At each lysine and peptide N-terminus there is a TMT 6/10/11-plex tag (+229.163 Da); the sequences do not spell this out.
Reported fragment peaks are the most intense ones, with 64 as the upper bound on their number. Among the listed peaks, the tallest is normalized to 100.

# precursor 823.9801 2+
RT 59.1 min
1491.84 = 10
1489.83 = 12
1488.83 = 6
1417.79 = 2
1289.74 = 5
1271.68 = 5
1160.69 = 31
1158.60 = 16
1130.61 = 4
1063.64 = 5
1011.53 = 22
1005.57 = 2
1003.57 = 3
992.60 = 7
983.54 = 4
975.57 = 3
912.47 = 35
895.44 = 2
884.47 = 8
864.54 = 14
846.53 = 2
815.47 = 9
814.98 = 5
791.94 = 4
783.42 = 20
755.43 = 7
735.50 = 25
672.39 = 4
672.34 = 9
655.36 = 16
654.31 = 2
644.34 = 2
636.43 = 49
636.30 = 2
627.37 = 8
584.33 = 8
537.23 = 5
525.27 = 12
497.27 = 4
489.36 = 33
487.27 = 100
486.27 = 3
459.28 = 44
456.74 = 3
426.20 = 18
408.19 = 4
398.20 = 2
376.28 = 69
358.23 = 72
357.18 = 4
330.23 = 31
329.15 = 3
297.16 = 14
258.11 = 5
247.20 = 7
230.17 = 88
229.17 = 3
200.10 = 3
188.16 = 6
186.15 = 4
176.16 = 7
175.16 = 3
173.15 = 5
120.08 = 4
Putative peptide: QEPAQEVFIK (0.99)
Calculated mass: 1645.9445 Da
Error: +0.7 ppm
Explained intensity: 89%
Cleavages seen: 9 of 9
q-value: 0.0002
Protein match: Uncharacterized protein DmX (Rbcn-3A, Q24593)
Taxon: Drosophila melanogaster
Order not fixed by the main ion series: none
Marked peaks: Imm-F 120.08, internal-AQ 200.10, whole tag 230.17, internal-QE 258.11, internal-PAQ 297.16, internal-AQE 329.15, a1 330.23, internal-QEV 357.18, b1 358.23, y1 376.28, internal-EPAQ 426.20, a2 459.28, b2 487.27, y2 489.36, internal-PAQEV 525.27, b3 584.33, a4 627.37, y3 636.43, b4 655.36, internal-PAQEVF 672.34, y4 735.50, a5 755.43, b5 783.42, precursor-H2O(2+) 814.98, precursor-NH3(2+) 815.47, y5-H2O 846.53, y5 864.54, a6 884.47, b6-NH3 895.44, b6 912.47, y6-NH3 975.57, a7 983.54, y6 992.60, b7 1011.53, y7 1063.64, a8 1130.61, b8 1158.60, y8 1160.69, b9 1271.68, y9 1289.74

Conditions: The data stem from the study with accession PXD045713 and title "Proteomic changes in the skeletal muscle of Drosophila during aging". Organism: Drosophila melanogaster. Thoraces (50 per sample) homogenised in 8 M urea, LysC/trypsin digestion, TMT 10-plex labelling, pooled, basic pH reverse-phase fractionation, acidic pH C18 nanoLC-MS/MS on Orbitrap Fusion, data-dependent HCD. The peptides come from proteins digested with trypsin. MS instrument: Orbitrap Fusion | fragmentation: HCD.